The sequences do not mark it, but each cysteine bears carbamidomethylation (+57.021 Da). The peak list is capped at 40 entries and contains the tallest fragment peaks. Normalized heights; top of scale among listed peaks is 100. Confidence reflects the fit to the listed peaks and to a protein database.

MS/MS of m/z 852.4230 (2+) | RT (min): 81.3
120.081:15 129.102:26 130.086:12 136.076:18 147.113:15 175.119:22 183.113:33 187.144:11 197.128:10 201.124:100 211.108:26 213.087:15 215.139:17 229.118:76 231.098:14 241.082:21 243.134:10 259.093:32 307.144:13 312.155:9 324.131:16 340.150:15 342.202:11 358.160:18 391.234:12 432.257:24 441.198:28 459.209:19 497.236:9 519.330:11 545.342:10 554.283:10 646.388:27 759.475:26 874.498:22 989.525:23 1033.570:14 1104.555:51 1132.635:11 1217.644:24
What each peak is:
| m/z | ion |
|---|---|
| 175.119 | y(1) +R |
| 432.257 | y(4) +GSI |
| 545.342 | y(5) +I |
| 646.388 | y(6) +T |
| 759.475 | y(7) +I |
| 874.498 | y(8) +D |
| 989.525 | y(9) +D |
| 1104.555 | y(10) +D |
| 1217.644 | y(11) +I |
| 229.118 | b(2) +EV |
| 358.160 | b(3) +E |
| 211.108 | b(2)-H2O |
| 340.150 | b(3)-H2O |
| 201.124 | a(2) |
| 187.144 | int(IT-CO) |
| 197.128 | int(IT-H2O) |
| 215.139 | int(IT) |
| 231.098 | int(EE-CO) |
| 241.082 | int(EE-H2O) |
| 243.134 | int(EI) |
| 259.093 | int(EE) |
Best candidate: EVEEIDDDITIGSIR - confident
Molecular formula: C71H118N18O30
Calculated monoisotopic mass: 1702.8261 Da
Share of listed intensity explained: 66%
Bond coverage: 11 of 14

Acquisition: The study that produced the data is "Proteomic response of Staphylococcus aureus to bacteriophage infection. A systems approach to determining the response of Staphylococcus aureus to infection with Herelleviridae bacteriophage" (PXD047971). Derived from Staphylococcus aureus. Proteins were cut into peptides with trypsin. For these measurements the instrument was Q Exactive HF.